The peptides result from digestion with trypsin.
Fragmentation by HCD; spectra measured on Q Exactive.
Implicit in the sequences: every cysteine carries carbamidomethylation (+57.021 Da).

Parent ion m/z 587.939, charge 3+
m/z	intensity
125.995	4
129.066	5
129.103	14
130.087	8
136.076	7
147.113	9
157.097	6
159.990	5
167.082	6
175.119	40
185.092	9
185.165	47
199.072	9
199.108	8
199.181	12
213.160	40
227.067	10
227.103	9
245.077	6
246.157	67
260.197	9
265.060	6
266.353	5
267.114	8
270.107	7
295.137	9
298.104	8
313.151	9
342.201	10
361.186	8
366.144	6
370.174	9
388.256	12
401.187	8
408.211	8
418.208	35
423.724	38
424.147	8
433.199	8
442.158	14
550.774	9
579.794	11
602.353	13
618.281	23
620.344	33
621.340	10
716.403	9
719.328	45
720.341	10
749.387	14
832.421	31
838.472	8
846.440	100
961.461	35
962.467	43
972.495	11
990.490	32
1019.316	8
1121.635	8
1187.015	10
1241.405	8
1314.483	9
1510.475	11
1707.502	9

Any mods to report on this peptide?
No, none.

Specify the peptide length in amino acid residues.
17 residues long.

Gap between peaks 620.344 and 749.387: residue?
Observed difference: 129.043. Matching residue: glutamate (E). Residue mass: 129.043.

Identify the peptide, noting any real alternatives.
EDAGSPSQGSPETMQLK
Confidence: almost certain, 99%
Could also be: none

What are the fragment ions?
147.113 y1
260.197 y2
388.256 y3
620.344 y5
749.387 y6
846.440 y7
423.724 y7++
990.490 y9
245.077 b2
129.103 y1-H2O
130.087 y1-NH3
550.774 y10-H2O++
227.067 b2-H2O
298.104 b3-H2O
442.158 b5-H2O
313.151 int(PSQ)
370.174 int(PSQG)
Likely interfering peptide: VLELTAENER (2+), giving y1 175.119, b2 213.160, b3 342.201, y3 418.208, y5 618.281, y6 719.328, y7 832.421, y8 961.461